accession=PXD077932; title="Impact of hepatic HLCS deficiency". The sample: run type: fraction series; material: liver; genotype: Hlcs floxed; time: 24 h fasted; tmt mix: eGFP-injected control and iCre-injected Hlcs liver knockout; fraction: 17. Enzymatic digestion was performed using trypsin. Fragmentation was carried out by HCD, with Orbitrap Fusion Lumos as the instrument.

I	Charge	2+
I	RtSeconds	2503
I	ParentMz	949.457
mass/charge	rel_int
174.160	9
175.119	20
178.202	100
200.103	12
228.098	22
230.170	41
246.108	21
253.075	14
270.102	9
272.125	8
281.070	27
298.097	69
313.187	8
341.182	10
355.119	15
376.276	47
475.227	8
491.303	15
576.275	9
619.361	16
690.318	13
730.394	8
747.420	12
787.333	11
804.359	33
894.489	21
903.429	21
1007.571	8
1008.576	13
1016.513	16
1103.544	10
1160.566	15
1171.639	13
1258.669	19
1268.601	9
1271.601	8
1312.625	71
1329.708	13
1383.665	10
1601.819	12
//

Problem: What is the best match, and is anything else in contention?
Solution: C[+57.0215]HGSQASYLFQQDK[+229.1629]
P(correct): 0.99
Alternatives: n/a

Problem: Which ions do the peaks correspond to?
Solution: 298.10 [b2] | 376.28 [y1] | 230.17 [cleaved tag] | 894.49 [y5] | 619.36 [y3] | 491.30 [y2] | 355.12 [b3] | 747.42 [y4] | 270.10 [a2] | 730.39 [y4-NH3] | 1007.57 [y6]

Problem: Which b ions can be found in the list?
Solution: b2 and b3.